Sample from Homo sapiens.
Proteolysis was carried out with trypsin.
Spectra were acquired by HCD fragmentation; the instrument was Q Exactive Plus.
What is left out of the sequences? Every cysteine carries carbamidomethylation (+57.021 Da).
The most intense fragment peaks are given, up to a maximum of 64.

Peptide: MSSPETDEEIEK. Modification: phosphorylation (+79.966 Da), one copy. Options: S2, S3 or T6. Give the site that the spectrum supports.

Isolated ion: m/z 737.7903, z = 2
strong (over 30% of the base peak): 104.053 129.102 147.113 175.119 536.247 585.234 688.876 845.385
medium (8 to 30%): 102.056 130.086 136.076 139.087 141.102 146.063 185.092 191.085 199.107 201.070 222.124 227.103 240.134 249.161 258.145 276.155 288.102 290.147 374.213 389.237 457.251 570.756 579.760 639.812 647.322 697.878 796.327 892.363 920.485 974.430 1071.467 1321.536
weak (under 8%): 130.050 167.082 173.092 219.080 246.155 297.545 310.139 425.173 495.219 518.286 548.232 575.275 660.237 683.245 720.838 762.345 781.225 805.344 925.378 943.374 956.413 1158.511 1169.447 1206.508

There is a fit between y9 2+ at 585.234, y7 at 943.374 and y9 at 1169.447 and T6, and none between y9 2+ at 585.234, y7 at 943.374 and y9 at 1169.447 and S3. The evidence from b2 at 219.080, y9 2+ at 585.234 and y7 at 943.374 fits T6 and not S2. Localized to T6: MSSPET(+79.97)DEEIEK.

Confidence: 0.99
Fragment annotation:
m/z 102.056: immonium E
m/z 104.053: immonium M
m/z 129.102: y1-H2O
m/z 130.086: y1-NH3
m/z 147.113: y1
m/z 167.082: internal-SP-H2O
m/z 185.092: internal-SP
m/z 191.085: a2
m/z 199.107: internal-PE-CO
m/z 201.070: b2-H2O
m/z 219.080: b2
m/z 227.103: internal-PE
m/z 258.145: y2-H2O
m/z 276.155: y2
m/z 288.102: b3-H2O
m/z 389.237: y3
m/z 518.286: y4
m/z 536.247: y9-H3PO4 2+
m/z 579.760: y10-H3PO4 2+
m/z 585.234: y9 2+
m/z 647.322: y5
m/z 762.345: y6
m/z 781.225: internal-PET(+79.97)DEE
m/z 845.385: y7-H3PO4
m/z 943.374: y7
m/z 974.430: y8-H3PO4
m/z 1071.467: y9-H3PO4
m/z 1158.511: y10-H3PO4
m/z 1169.447: y9